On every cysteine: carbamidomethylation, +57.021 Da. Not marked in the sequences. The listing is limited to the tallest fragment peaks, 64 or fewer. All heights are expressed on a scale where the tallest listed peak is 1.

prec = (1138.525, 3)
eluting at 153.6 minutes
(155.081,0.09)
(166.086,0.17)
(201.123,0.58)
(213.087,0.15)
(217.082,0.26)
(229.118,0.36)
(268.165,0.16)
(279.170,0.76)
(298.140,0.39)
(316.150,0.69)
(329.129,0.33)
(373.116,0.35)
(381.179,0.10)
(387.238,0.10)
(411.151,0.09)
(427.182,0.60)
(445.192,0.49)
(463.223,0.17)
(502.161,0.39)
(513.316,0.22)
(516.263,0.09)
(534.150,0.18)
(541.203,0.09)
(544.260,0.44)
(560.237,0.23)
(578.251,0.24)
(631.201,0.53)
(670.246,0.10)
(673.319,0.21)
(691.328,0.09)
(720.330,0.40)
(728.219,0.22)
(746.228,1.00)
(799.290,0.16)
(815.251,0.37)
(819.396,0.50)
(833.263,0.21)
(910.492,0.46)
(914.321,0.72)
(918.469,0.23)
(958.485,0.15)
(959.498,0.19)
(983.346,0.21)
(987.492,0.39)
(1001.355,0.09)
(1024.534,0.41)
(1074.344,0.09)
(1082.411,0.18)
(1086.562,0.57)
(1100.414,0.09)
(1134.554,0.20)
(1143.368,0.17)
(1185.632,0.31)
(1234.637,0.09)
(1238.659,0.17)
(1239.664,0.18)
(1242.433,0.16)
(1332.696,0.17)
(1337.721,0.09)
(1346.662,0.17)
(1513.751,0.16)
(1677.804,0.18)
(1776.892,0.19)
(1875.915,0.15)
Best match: DISEVFPGIPDHLDAAVVCPAPDCEEDSVIF
Confidence in the match: 0.90
Runners-up: -
Modifications: only the fixed ones; Molecular formula: C150H225N35O52S2; Calculated mass: 3412.5479 Da; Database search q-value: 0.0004; Protein: Hemopexin (hpxa, A0A1S3PQV6); Position in protein: 144-174; Specificity: one end was not made by the enzyme
Annotation: y1 (166.086) | a2 (201.123) | b2 (229.118) | int(PGI) (268.165) | y2 (279.170) | b3-H2O (298.140) | b3 (316.150) | int(CPA) (329.129) | int(PDC) (373.116) | int(PAPD) (381.179) | b4-H2O (427.182) | b4 (445.192) | int(PDCE) (502.161) | a5 (516.263) | int(DCEE) (534.150) | int(PAPDC) (541.203) | b5 (544.260) | int(PDCEE) (631.201) | int(PAPDCE) (670.246) | b6-H2O (673.319) | b6 (691.328) | int(PDCEED) (746.228) | b9 (958.485) | b16 (1677.804) | b17 (1776.892)

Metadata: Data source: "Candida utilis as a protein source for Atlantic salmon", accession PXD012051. The sample derives from Salmo salar. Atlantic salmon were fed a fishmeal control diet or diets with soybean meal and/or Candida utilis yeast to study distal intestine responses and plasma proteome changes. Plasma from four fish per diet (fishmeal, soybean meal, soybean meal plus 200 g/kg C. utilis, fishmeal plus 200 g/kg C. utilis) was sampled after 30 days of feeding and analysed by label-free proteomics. Sample conditions: material: blood plasma. The digestion used trypsin. These spectra were measured on Q Exactive.